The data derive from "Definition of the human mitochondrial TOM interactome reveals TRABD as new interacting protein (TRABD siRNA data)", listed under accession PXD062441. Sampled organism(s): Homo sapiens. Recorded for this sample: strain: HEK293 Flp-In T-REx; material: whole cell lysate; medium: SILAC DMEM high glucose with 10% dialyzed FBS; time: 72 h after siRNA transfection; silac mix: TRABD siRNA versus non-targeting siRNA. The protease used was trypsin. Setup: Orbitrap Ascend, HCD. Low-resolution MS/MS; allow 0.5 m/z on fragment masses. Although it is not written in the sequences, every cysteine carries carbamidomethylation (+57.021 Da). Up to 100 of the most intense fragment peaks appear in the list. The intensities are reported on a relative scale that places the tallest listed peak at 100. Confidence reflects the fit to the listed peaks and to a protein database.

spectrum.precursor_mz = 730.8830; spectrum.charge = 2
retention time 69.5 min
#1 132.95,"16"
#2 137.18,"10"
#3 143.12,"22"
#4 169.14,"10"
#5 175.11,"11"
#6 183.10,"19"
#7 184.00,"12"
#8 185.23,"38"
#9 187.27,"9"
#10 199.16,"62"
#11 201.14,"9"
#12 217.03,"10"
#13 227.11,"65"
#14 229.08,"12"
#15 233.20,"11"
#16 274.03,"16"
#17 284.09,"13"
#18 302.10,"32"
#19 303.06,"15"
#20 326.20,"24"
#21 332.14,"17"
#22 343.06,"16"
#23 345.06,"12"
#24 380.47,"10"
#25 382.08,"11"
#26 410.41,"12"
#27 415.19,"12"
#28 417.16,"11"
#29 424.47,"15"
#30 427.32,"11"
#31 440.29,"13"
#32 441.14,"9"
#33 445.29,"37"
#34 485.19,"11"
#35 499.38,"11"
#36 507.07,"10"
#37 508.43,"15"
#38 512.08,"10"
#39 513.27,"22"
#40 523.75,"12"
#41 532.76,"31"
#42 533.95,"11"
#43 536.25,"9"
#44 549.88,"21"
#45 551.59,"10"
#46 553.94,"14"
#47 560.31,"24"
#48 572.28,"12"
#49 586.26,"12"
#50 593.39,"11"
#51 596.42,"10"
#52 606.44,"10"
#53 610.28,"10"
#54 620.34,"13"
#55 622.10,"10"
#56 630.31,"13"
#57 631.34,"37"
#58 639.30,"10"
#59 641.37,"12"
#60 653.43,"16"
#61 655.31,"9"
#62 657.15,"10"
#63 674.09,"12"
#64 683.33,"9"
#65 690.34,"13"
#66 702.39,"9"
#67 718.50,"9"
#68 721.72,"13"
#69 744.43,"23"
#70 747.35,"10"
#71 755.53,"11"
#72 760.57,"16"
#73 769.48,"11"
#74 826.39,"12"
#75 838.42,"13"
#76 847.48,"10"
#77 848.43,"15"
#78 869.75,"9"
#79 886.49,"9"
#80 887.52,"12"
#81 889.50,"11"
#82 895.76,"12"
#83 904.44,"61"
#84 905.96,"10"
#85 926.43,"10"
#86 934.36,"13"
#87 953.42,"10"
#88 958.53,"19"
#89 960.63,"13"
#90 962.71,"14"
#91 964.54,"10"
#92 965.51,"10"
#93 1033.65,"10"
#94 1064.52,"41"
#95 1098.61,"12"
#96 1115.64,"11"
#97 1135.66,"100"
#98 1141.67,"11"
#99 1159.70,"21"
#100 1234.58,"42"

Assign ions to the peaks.
185.23 (y1), 199.16 (a2), 227.11 (b2), 326.20 (b3), 332.14 (y2), 445.29 (y3), 532.76 (y8++), 560.31 (y4), 631.34 (y5), 744.43 (y6), 886.49 (y7-H2O), 904.44 (y7), 1064.52 (y8), 1135.66 (y9), 1234.58 (y10)

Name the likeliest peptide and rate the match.
LLVACCLADIFR(+10.01)
Confidence: 0.99
Alternatives: nothing close

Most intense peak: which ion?
The m/z 1135.66 peak is y9, meaning the last 9 residues (ACCLADIFR), charge 1+.